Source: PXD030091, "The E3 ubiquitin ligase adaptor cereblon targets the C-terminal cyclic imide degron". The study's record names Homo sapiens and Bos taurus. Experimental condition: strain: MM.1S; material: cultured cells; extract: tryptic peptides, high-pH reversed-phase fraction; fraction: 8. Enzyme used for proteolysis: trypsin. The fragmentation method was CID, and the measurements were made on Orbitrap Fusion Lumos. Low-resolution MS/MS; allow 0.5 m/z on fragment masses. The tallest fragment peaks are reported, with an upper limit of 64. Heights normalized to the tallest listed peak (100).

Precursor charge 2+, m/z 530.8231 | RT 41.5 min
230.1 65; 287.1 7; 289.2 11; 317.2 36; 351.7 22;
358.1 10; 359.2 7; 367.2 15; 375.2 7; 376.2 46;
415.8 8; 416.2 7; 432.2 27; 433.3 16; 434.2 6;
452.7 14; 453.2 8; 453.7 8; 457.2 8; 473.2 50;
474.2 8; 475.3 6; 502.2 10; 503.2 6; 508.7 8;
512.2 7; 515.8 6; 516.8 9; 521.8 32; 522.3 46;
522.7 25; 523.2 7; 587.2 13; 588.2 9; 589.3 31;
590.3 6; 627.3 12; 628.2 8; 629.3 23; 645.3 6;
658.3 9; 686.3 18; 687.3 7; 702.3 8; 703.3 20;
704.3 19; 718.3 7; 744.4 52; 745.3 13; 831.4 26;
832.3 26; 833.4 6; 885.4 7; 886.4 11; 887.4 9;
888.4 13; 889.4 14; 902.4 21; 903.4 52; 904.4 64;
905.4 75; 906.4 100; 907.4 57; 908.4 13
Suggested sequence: (tmt)-SGVRGLSR (high)
Mass error: -3.3 ppm; Intensity explained: 23%; From protein: Succinate dehydrogenase [ubiquinone] flavoprotein subunit, mitochondrial (SDHA, P31040); Residues: 2-9; Observed mass: 1059.632 Da
Assignments:
- 289.2: a1
- 317.2: b1
- 358.1: y3-NH3
- 375.2: y3
- 432.2: y4
- 473.2: b3
- 474.2: b3 iso1
- 521.8: prec-H2O^2
- 629.3: b4
- 686.3: b5
- 744.4: y7
- 745.3: y7 iso1
- 886.4: b7